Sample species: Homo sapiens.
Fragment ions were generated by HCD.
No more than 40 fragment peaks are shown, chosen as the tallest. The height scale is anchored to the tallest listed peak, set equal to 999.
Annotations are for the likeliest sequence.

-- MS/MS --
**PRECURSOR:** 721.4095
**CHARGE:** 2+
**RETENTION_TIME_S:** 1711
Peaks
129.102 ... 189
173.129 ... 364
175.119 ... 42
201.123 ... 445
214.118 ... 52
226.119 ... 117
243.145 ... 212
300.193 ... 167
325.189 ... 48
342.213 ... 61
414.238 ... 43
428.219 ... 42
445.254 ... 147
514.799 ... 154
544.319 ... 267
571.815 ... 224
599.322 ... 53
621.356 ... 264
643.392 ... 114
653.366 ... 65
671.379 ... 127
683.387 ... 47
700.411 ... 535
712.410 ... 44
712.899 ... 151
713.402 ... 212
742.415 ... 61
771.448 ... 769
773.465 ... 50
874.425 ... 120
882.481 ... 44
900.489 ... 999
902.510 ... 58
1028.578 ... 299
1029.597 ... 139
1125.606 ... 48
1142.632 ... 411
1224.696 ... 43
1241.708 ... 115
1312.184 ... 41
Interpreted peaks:
- y1, 175.119
- y4, 445.254
- y5, 544.319
- y6, 643.392
- y7, 700.411
- y8, 771.448
- y9, 900.489
- y10, 1028.578
- y10^2, 514.799
- b3, 414.238
- b5, 671.379
- b6, 742.415
- y4-NH3, 428.219
- y7-NH3, 683.387
- y9-H2O, 882.481
- b5-H2O, 653.366
- a1, 129.102
- prec-H2O^2, 712.410
- prec-NH3^2, 712.899
- prec-NH3^2+i, 713.402
Interpretation: (+43.01)-LKEKEAGVVAQAR
Confidence: confident, 99%
Elemental formula: C61H108N20O20; Theoretical neutral mass: 1440.8049 Da; Share of listed intensity explained: 59%; Bond coverage: 8 of 12; From protein: NAD-capped RNA hydrolase NUDT12 (NUDT12, Q9BQG2); Position in protein: 260-272; Organism: Homo sapiens